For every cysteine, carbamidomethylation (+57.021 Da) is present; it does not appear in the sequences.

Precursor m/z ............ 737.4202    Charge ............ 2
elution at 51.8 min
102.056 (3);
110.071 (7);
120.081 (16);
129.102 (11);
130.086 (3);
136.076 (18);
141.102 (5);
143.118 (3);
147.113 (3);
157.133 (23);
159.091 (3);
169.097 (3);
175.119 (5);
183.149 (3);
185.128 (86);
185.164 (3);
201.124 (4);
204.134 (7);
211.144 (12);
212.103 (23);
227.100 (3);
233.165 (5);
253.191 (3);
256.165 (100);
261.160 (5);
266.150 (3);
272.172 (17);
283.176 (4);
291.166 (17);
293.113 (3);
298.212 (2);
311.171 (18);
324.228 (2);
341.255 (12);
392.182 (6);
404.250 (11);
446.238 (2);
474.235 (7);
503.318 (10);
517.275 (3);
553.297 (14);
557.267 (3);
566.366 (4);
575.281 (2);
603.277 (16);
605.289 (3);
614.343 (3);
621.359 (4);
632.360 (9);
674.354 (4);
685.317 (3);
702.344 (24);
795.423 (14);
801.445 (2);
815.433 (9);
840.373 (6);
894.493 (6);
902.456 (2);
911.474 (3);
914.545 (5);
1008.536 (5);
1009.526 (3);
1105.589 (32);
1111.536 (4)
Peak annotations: -
Top candidate: unassigned
Observed mass: 1472.826 Da

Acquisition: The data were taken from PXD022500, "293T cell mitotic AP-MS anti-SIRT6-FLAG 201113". This sample is of Homo sapiens origin. Experimental condition: strain: HEK293T; material: cells; treatment: paclitaxel (mitotic arrest); time: mitosis; medium: DMEM with 10% fetal bovine serum; extract: anti-FLAG immunoprecipitation, in-gel digest. Proteins were cut into peptides with trypsin. MS2 spectra: HCD, acquired on Q Exactive HF.